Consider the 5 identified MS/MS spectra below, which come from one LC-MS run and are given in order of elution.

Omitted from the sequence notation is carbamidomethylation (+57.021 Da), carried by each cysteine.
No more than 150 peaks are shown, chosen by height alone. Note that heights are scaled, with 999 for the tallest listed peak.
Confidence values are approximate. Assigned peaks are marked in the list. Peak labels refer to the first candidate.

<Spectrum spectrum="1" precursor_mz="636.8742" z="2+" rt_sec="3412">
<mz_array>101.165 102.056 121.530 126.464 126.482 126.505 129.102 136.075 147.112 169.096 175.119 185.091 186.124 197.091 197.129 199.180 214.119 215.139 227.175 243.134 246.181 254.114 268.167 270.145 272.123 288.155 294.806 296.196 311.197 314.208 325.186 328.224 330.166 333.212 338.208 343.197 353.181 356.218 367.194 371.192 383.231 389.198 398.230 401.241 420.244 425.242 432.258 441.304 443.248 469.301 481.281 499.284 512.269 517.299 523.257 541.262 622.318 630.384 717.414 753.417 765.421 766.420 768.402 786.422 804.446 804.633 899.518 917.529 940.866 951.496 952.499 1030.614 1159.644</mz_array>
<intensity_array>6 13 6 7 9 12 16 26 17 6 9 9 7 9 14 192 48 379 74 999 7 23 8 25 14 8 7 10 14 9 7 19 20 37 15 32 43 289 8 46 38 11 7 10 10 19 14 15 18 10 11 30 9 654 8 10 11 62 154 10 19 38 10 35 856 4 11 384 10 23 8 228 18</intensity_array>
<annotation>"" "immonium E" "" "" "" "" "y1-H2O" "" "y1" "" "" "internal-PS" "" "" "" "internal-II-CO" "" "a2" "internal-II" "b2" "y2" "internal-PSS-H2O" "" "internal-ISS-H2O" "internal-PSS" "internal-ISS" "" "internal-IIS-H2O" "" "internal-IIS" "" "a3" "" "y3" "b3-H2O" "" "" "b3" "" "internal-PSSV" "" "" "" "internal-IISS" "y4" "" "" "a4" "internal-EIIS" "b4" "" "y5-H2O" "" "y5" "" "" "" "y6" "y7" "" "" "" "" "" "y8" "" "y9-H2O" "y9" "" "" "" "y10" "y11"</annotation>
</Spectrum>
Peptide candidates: {"LEIISSIPSSVK": 0.99}
Mods: none
Backbone bonds with an ion: 11 of 11
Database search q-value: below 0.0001
From protein: NodB homology domain-containing protein (SMACR_07191, A0A8S8ZTM7)
Species: Sordaria macrospora

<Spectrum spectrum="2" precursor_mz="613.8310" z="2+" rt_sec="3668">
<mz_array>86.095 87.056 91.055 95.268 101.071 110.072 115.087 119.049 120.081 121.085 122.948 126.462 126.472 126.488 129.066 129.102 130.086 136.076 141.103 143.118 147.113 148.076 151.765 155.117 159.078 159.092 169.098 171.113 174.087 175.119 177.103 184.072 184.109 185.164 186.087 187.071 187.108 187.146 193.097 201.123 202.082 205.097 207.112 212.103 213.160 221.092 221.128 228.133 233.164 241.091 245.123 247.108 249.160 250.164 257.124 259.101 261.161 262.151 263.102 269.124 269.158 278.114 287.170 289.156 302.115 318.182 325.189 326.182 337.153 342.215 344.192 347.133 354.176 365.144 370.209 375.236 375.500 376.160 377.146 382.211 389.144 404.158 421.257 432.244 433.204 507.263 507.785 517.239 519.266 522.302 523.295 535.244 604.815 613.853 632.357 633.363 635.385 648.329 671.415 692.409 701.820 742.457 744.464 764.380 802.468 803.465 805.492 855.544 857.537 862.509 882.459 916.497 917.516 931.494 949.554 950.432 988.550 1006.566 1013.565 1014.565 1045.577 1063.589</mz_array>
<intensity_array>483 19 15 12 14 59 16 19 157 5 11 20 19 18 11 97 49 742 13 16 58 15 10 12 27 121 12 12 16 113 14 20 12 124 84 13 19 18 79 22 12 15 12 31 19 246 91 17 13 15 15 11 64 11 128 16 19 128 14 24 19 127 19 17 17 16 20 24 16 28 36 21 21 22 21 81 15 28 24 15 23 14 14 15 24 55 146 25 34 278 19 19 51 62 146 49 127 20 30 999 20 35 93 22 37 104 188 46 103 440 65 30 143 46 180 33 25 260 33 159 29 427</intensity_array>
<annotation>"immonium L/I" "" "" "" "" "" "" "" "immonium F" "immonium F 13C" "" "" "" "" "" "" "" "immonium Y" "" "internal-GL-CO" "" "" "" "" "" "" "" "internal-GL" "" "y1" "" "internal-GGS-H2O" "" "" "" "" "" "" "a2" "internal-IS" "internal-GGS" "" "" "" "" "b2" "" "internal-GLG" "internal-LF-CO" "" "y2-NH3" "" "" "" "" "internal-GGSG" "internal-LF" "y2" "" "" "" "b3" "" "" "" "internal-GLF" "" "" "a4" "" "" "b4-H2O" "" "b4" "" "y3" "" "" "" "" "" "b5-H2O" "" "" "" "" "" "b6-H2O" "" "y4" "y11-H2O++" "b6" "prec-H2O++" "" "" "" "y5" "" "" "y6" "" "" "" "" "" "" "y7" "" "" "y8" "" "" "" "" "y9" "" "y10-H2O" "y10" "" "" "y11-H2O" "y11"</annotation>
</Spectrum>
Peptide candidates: {"YGGSGLGLFISR": 0.99}
Mods: none
Backbone bonds with an ion: 11 of 11
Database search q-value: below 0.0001
From protein: Histidine kinase group protein (SMACR_02891, A0A8S8ZH53)
Species: Sordaria macrospora
Another precursor seems to contribute: LVPNGLSILGDK (2+, m/z 613.36): y1 at 147.113; b2 at 213.160; y4 at 432.244; y6 at 632.357; y8 at 802.468; y10 at 1013.565

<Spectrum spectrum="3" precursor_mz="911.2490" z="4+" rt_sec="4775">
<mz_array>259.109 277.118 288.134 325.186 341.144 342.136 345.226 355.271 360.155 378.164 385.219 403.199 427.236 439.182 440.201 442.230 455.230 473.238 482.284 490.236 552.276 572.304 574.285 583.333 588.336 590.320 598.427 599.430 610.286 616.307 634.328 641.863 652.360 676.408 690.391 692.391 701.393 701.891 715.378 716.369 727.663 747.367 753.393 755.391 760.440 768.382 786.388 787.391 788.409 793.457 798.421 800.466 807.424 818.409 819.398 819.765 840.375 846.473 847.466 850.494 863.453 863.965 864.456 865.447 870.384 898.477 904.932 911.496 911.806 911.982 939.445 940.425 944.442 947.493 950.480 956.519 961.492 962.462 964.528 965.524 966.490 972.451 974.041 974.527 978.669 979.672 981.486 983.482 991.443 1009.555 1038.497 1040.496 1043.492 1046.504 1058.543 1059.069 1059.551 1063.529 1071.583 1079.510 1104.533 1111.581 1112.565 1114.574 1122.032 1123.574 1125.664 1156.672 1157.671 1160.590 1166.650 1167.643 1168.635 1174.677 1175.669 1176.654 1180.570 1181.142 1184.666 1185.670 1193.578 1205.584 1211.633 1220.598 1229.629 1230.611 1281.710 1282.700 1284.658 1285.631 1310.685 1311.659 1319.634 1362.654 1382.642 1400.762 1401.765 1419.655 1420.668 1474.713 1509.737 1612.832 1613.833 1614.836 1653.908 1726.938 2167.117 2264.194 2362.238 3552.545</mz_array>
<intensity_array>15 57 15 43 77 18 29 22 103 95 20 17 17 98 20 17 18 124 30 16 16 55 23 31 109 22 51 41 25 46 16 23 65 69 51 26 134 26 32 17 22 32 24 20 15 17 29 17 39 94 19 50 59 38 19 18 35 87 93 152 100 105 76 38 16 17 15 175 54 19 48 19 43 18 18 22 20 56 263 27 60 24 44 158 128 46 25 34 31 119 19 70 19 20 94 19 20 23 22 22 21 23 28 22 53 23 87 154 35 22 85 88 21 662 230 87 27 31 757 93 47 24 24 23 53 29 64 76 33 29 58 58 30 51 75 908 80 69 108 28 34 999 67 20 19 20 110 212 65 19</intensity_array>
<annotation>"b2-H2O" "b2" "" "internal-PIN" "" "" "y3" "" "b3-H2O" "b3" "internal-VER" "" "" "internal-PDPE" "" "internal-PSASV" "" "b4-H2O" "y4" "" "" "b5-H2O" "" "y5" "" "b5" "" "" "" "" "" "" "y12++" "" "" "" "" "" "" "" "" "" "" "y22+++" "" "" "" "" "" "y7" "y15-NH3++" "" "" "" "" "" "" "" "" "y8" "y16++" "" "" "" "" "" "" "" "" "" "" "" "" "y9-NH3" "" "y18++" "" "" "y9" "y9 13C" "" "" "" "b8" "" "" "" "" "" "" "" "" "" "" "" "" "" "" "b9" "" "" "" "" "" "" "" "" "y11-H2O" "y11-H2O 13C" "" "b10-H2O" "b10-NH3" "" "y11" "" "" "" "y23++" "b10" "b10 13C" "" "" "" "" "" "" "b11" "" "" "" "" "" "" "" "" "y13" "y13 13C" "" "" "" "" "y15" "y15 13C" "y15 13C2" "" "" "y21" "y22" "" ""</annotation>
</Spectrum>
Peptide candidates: {"EFTLVVERPLPPPPSASVIPDPEPINGPITHAVR": 0.99}
Mods: none
Backbone bonds with an ion: 21 of 33
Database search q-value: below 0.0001
From protein: VPS9 domain-containing protein (SMACR_04942, A0A8S8ZCM2)
Species: Sordaria macrospora

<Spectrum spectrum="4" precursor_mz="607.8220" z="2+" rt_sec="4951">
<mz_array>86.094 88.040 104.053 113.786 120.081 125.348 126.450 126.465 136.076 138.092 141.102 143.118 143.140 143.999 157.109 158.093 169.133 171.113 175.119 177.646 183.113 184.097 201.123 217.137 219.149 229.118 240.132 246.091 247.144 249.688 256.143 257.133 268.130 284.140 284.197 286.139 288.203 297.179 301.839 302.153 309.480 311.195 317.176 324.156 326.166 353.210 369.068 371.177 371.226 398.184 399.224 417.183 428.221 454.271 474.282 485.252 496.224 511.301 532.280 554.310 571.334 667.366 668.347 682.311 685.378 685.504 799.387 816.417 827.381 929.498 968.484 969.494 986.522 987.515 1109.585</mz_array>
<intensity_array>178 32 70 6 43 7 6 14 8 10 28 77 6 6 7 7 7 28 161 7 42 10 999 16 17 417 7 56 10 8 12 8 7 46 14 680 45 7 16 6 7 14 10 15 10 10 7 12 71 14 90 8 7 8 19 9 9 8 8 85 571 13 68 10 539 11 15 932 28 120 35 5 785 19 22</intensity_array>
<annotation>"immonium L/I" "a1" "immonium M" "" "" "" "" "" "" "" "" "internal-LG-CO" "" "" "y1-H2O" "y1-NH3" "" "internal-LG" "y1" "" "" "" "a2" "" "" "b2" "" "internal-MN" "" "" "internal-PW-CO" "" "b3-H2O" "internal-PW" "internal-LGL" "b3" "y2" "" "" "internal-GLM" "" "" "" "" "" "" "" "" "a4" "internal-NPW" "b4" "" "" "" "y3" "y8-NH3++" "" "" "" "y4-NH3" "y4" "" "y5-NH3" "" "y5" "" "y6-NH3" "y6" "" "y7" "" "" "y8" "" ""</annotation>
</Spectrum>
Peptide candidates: {"DLGLMNPWLR": 0.99}
Mods: none
Backbone bonds with an ion: 8 of 9
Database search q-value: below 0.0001
From protein: Carbonic anhydrase (cas2, C1L336)
Species: Sordaria macrospora

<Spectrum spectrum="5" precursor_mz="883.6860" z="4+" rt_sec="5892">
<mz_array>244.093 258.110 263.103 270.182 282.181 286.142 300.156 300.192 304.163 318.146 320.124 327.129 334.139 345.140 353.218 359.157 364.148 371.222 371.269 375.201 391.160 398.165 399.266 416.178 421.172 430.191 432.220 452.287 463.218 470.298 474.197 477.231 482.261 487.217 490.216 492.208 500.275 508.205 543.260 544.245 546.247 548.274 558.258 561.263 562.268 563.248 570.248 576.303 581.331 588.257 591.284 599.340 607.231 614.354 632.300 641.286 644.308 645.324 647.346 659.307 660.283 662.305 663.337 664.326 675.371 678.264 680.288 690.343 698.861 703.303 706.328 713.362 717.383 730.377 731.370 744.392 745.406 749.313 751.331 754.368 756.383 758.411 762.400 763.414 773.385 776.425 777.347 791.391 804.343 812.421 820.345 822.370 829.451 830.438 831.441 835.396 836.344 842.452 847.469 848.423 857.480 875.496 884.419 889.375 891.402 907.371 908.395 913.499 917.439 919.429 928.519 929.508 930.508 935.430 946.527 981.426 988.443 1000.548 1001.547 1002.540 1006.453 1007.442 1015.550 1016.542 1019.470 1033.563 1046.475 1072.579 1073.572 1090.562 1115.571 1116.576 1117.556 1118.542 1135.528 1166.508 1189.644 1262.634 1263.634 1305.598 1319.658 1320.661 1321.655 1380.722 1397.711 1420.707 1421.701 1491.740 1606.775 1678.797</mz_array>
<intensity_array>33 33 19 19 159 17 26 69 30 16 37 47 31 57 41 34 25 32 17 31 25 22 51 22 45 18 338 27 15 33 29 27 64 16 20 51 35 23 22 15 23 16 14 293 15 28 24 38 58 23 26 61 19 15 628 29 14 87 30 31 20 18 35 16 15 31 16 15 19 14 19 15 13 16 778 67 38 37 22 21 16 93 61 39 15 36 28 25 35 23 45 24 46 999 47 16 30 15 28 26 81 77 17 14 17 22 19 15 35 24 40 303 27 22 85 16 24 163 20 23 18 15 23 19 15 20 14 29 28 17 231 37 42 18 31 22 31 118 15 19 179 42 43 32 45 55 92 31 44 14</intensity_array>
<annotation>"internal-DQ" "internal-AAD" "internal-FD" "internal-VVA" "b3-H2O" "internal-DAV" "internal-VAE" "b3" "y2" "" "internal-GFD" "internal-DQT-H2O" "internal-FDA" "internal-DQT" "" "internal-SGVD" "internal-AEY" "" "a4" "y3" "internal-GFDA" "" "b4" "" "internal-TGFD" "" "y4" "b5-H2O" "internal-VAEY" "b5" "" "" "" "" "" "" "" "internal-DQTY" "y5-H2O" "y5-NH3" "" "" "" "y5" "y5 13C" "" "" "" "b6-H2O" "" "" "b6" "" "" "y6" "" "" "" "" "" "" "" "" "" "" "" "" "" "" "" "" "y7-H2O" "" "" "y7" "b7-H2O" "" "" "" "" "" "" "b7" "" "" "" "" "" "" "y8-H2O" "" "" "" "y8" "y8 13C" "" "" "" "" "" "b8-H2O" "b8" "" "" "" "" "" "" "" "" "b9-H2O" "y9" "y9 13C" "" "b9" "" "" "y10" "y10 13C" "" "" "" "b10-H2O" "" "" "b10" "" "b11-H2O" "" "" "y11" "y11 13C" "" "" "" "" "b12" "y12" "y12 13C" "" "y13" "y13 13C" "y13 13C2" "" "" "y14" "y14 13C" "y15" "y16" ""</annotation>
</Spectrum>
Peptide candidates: {"VTVVAEYLASGVDQTYSAADATGFDAVVVAEGAER": 0.99}
Mods: none
Backbone bonds with an ion: 24 of 34
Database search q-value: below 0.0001
From protein: Catalase (SMACR_06468, A0A8S8ZN54)
Species: Sordaria macrospora

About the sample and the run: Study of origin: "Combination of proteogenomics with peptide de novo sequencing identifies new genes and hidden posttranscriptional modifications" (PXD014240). The sample was sourced from Sordaria macrospora. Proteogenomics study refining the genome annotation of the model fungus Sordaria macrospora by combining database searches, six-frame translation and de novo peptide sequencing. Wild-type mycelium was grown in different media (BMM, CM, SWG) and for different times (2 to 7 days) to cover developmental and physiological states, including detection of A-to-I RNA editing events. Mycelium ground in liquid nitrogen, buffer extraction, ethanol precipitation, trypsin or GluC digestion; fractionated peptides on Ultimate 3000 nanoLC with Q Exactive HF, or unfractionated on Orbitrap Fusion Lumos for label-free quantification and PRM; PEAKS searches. Sample details: strain: R19027 (wild type); genotype: wild type; genome: PRJNA391581; material: mycelium; time: 7 days; medium: BMM liquid medium; method: trypsin digestion, pH 8. Peptides were generated by digestion with trypsin.